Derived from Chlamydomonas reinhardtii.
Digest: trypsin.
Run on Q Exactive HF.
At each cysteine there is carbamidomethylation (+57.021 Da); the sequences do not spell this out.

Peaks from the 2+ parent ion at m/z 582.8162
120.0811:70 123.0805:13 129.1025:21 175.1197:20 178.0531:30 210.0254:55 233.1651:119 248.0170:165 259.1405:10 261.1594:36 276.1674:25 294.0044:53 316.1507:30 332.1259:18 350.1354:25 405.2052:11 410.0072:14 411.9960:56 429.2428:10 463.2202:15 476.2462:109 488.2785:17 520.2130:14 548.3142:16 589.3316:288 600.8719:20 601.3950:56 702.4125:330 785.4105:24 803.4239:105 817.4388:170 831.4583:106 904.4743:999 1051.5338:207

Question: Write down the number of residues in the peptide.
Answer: The peptide is 10 residues long.

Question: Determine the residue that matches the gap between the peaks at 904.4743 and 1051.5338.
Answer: Delta = 147.0595; match: phenylalanine (F) (residue mass 147.0684).

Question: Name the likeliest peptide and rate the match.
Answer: LFSDIIAERT [0.99]

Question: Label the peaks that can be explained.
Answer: 120.0811 = immonium F | 233.1651 = a2 | 259.1405 = y2-NH3 | 261.1594 = b2 | 276.1674 = y2 | 316.1507 = int SDI | 332.1259 = int FSD-H2O | 350.1354 = int FSD | 405.2052 = y3 | 463.2202 = b4 | 476.2462 = y4 | 589.3316 = y5 | 702.4125 = y6 | 817.4388 = y7 | 904.4743 = y8 | 1051.5338 = y9

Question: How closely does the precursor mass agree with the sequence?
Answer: The calculated m/z is 582.8166, so the error is -0.7 ppm.